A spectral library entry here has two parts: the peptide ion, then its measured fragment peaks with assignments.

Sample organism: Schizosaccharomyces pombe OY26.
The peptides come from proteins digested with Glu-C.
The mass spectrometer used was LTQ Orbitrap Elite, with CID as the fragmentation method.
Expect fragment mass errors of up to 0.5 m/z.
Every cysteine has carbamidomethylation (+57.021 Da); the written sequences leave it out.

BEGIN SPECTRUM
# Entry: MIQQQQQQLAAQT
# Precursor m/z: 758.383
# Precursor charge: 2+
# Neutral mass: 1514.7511
Product m/z,I,label
284.07,5,
301.16,7,y3-H2O
372.18,6,y4-H2O
373.18,6,
399.28,6,
472.26,5,
473.44,11,
485.28,5,y5-H2O
501.39,5,b4
503.42,4,y5
507.37,4,
546.26,100,
555.37,5,
563.88,17,
593.34,4,
599.34,22,
610.23,7,
611.37,13,b5-H2O
612.55,5,b5-H2O iso1
618.96,4,
626.33,4,
627.35,15,
629.32,14,b5
634.79,12,
723.39,4,
724.38,5,
852.40,5,
869.42,5,y8-H2O
885.34,8,b7
887.49,8,y8
997.53,7,y9-H2O
1013.54,10,b8
1108.54,6,b9-H2O
1109.63,4,
1125.59,7,y10-H2O
1126.57,21,b9
1197.64,25,b10
1198.87,5,
1268.69,21,b11
1269.87,5,b11 iso1
END SPECTRUM
Reliability: almost certain